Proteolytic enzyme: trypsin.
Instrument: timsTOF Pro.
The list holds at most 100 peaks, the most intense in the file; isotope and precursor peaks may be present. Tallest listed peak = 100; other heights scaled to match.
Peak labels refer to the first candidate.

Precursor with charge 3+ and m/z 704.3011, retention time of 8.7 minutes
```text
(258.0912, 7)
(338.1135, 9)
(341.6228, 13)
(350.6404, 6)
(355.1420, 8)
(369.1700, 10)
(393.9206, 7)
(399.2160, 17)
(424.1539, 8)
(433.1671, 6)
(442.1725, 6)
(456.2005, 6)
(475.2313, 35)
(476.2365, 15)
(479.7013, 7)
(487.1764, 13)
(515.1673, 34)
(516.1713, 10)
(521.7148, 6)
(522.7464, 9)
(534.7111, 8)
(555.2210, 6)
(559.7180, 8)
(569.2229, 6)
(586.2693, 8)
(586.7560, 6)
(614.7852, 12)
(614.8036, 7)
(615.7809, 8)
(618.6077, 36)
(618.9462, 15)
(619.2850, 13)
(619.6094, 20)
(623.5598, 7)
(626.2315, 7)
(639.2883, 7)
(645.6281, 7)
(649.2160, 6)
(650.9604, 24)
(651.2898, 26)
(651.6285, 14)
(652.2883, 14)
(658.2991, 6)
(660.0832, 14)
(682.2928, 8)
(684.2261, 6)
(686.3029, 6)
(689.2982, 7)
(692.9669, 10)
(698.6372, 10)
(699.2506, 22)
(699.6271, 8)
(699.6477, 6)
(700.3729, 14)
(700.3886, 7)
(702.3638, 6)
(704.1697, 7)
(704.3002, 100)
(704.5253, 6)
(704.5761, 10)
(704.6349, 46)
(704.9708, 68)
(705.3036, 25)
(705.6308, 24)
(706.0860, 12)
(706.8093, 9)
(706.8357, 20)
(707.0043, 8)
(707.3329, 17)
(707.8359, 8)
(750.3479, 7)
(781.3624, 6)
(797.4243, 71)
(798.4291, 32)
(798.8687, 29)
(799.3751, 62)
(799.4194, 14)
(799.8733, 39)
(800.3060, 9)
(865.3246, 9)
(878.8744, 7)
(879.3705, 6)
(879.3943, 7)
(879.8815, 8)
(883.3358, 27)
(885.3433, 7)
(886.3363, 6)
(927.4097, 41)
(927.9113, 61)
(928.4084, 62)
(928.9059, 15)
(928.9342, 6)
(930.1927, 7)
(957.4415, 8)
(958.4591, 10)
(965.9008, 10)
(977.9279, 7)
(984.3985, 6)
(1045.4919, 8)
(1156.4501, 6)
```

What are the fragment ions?
475.23: y4, 700.39: y6, 797.42: y7, 399.22: y7^2+, 957.44: y8, 522.75: y9^2+, 614.79: y11^2+, 658.30: y12^2+, 706.84: y13^2+, 750.35: y14^2+, 798.87: y15^2+, 878.87: y16^2+, 927.41: y17^2+, 618.61: y17^3+, 650.96: y18^3+, 258.09: b2, 355.14: b3, 515.17: b4, 699.25: b6, 883.34: b8, 865.32: b8-H2O, 487.18: a4, 698.64: precursor-NH3^3+, 704.30: precursor^3+, 369.17: internal PSPS, 442.17: internal PC[Carbamidomethyl]PS, 456.20: internal PSPSS, 476.24: y4 13C, 516.17: b4 13C, 618.95: y17^3+ 13C, 619.29: y17^3+ 13C2, 651.29: y18^3+ 13C, 651.63: y18^3+ 13C2, 704.63: precursor^3+ 13C, 704.97: precursor^3+ 13C2, 705.30: precursor^3+ 13C3, 707.33: y13^2+ 13C, 707.84: y13^2+ 13C2, 798.43: y7 13C, 879.37: y16^2+ 13C, 927.91: y17^2+ 13C, 928.41: y17^2+ 13C2, 928.91: y17^2+ 13C3

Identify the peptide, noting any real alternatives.
C[Carbamidomethyl]PPC[Carbamidomethyl]PSPSPSSC[Carbamidomethyl]PPKPC[Carbamidomethyl]AK
Confidence: firm